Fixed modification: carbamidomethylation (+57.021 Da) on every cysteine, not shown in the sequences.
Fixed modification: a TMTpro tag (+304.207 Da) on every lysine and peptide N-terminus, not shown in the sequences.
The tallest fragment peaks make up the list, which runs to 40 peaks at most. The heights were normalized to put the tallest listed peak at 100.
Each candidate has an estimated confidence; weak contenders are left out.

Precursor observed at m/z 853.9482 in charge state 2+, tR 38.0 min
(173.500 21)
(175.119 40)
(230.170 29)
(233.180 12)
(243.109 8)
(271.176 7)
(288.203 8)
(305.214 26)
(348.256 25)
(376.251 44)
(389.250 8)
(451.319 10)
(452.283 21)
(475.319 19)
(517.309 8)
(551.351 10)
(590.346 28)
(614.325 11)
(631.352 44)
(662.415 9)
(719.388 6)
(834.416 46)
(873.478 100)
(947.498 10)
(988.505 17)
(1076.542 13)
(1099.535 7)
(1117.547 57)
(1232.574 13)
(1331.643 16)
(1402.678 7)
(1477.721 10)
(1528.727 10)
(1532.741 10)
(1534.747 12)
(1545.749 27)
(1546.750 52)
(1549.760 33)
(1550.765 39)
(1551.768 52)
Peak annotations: 175.12 is y1+ | 288.20 is y2+ | 389.25 is y3+ | 517.31 is y4+ | 631.35 is y5+ | 873.48 is y7+ | 988.51 is y8+ | 1117.55 is y9+ | 1232.57 is y10+ | 1331.64 is y11+ | 376.25 is b1+ | 475.32 is b2+ | 590.35 is b3+ | 719.39 is b4+ | 834.42 is b5+ | 947.50 is b6+ | 1076.54 is b7+ | 271.18 is y2-NH3+ | 614.33 is y5-NH3+ | 1099.54 is y9-H2O+ | 348.26 is a1+ | 243.11 is NQ internal | 305.21 is cleaved tag
Assignment: AVDEDLENQTLR
P(correct): 99%
Other contenders: none in contention
PTMs: only the fixed ones
Elemental formula: C65[13C]7H120N18[15N]2O27
Monoisotopic mass: 1705.8807 Da
Precursor error: +0.7 ppm
Matched intensity: 61%
Bonds covered: 11 of 11
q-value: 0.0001
Precursor neutral mass: 1705.882 Da

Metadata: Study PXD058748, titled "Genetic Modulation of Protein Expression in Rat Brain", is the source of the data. Material from Rattus norvegicus was analysed. enzyme=trypsin. How were the spectra acquired? On Orbitrap Fusion, using HCD.